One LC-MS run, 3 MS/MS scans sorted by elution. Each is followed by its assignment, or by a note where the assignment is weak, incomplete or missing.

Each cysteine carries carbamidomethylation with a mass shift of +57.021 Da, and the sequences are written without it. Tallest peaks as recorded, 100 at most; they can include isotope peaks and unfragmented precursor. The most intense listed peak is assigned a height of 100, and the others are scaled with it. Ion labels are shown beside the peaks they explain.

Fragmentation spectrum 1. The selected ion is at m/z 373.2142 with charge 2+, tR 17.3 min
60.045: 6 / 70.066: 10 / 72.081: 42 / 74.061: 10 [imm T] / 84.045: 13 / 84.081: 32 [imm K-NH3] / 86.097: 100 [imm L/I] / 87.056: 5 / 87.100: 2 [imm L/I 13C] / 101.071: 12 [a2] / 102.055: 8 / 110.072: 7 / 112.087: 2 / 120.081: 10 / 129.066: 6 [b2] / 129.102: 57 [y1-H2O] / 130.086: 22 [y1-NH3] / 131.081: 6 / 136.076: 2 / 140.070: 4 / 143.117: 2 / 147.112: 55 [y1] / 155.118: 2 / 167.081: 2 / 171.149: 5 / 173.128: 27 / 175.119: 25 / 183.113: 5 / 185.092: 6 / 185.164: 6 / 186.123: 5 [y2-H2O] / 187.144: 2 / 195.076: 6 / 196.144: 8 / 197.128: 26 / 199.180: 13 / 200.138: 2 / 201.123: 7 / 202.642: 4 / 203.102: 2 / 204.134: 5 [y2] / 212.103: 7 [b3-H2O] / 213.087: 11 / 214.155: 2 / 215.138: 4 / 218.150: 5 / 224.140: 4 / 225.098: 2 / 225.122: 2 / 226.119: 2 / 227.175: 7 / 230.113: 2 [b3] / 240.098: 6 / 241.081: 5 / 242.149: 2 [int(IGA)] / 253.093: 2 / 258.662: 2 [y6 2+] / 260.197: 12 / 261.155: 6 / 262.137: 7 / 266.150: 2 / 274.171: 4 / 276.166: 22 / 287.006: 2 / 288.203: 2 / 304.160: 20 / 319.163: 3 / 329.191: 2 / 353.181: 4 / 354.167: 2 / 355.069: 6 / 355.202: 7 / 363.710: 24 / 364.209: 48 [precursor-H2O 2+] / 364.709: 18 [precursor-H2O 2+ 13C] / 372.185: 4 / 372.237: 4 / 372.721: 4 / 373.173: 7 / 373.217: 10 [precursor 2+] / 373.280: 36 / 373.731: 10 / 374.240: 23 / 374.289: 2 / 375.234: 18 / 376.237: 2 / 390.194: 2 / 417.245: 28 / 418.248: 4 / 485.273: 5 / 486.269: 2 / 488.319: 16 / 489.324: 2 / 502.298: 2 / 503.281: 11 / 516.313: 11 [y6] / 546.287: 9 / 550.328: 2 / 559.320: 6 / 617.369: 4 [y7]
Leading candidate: GATIGAAGK (30%) or other (70%)

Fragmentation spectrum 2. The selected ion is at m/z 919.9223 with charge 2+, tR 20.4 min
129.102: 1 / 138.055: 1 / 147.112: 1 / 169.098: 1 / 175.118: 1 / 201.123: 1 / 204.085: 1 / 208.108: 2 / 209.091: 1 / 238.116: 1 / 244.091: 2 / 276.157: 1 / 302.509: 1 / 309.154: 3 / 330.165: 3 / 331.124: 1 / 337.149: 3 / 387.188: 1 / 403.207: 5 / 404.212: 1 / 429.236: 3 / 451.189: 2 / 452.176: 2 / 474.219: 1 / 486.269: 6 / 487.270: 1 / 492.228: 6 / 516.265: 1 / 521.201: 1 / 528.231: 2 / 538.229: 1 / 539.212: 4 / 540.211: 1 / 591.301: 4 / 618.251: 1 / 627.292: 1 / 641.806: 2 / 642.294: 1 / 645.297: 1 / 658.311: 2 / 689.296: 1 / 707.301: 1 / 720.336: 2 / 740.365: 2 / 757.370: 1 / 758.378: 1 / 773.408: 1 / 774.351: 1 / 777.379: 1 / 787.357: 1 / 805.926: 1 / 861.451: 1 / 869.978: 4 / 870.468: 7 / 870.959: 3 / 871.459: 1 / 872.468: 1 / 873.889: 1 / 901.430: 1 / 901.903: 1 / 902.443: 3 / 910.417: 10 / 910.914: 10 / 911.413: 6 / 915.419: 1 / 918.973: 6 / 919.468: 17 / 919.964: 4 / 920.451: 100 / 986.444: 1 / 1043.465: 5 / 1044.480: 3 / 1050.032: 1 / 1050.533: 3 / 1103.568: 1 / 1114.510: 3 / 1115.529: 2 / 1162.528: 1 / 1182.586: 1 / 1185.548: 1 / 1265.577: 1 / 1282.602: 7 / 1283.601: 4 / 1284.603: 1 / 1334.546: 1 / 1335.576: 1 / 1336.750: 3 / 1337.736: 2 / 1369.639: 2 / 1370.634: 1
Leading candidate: not identified

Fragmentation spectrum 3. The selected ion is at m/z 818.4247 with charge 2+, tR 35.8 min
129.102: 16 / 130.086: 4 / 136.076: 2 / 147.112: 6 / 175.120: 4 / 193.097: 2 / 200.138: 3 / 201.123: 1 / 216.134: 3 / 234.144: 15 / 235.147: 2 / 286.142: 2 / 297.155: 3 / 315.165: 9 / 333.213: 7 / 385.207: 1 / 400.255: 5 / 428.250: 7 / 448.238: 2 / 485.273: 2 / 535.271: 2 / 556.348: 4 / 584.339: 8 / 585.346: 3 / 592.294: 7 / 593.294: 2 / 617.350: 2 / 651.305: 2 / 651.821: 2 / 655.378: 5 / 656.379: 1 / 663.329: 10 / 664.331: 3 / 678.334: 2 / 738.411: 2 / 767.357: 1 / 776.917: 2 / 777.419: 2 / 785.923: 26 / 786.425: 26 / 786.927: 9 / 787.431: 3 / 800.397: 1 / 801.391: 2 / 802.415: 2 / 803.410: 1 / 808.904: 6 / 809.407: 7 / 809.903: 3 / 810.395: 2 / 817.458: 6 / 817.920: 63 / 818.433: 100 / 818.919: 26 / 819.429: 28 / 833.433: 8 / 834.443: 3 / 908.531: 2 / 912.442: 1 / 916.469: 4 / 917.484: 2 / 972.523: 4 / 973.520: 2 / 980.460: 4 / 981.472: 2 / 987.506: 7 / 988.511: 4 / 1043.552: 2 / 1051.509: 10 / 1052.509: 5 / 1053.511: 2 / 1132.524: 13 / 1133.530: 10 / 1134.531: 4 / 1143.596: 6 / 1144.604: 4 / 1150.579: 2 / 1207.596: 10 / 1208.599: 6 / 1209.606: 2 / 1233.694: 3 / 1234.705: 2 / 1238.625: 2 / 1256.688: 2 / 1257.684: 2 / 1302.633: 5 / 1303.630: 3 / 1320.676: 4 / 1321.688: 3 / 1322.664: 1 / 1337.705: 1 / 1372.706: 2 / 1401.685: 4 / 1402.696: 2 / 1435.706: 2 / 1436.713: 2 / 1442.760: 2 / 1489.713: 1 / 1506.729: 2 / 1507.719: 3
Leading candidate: unknown
Several fragments fit a peptide of similar m/z: KADIGVAM[+15.9949]GIAGSDVSK, charge 2, m/z 817.92; its peaks: y1 147.11, b2 200.14, y2 234.14, b3 315.17, y3 333.21, b4 428.25, y4 448.24, b5 485.27, y5 535.27, b6 584.34, y6 592.29, b7 655.38, y7 663.33, b8 802.42, y9 833.43, b10 972.52, b11 1043.55, y11 1051.51, y12 1150.58, y13 1207.60, b14 1302.63, y14 1320.68, y15 1435.71

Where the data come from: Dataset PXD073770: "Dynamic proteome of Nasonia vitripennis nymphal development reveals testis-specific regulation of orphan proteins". The sample is from Nasonia vitripennis. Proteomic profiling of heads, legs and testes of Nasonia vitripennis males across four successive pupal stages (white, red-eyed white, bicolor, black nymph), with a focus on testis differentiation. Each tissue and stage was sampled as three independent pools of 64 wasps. Proteolytic enzyme: trypsin. Mass spectrometer used: Q Exactive HF.